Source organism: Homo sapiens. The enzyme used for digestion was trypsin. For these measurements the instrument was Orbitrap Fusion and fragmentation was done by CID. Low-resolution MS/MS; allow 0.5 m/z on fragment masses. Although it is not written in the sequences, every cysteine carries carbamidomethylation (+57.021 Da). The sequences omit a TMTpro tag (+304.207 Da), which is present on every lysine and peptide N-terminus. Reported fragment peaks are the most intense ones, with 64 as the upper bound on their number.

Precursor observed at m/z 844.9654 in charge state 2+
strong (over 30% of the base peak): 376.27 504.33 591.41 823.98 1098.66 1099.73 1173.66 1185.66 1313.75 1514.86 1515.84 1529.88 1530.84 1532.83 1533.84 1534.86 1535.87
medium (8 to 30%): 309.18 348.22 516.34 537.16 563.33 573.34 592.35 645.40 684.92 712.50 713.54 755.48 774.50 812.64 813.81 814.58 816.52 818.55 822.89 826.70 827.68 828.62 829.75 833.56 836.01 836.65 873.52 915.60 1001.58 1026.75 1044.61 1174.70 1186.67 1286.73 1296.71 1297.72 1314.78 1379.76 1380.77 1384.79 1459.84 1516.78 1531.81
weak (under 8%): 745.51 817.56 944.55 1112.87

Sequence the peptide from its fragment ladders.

The 2+ precursor at m/z 844.9654 corresponds to a neutral mass of 1687.916 Da.

y series (read from the C-terminus; start 19.018, water plus a proton):
y ion 516.34: +497.32 = a stretch that the mass alone does not identify
y ion 645.40: +129.06 = E
y ion 774.50: +129.10 = E
y ion 873.52: +99.02 = V
y ion 944.55: +71.03 = A
y ion 1001.58: +57.03 = G
y ion 1098.66: +97.08 = P
y ion 1185.66: +87.00 = S
y ion 1313.75: +128.09 = Q
Remainder from the last y ion to MH+: 375.17 = A with the terminal +304.21

Beginning at a proton (1.007), read the b ions from the N-terminus:
b1 376.27: +375.26 = A with the terminal +304.21
b2 504.33: +128.06 = Q
b3 591.41: +87.08 = S
b5 745.51: +154.10 = a gap, perhaps G + P
b6 816.52: +71.01 = A
b7 915.60: +99.08 = V
b8 1044.61: +129.01 = E
b9 1173.66: +129.05 = E
b10 1286.73: +113.07 = L/I
b12 1514.86: +228.13 = a gap, perhaps D + L/I, or E + V, or M + P, or N + N
Delta (MH+ - H2O - last b): 156.05 = R

The steps fix AQSPGAVEEL[gap 228.13]R, where a mass stands for residues that they leave open. Leu and Ile weigh the same, so both are written L.

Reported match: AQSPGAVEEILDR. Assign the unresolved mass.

228.13 = LD (calculated 228.111)
Its calculated mass is 1687.907 Da, and the precursor gives 1687.916.

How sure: almost certain, 99%
Peak assignments: 1098.66 is y10, 1514.86 is b12, 591.41 is b3, 1185.66 is y11, 504.33 is b2, 376.27 is b1, 1099.73 is y10 M+1, 1515.84 is b12 M+1, 1173.66 is b9, 1313.75 is y12, 1044.61 is b8, 645.40 is y5, 836.01 is p-H2O^2+, 516.34 is y4, 1296.71 is y12-NH3, 915.60 is b7, 1186.67 is y11 M+1, 816.52 is b6, 1314.78 is y12 M+1, 563.33 is a3, 1286.73 is b10, 774.50 is y6, 1001.58 is y9, 573.34 is b3-H2O, 1174.70 is b9 M+1, 348.22 is a1, 1297.72 is y12-NH3 M+1, 873.52 is y7, 592.35 is b3 M+1, 745.51 is b5, 817.56 is b6 M+1, 944.55 is y8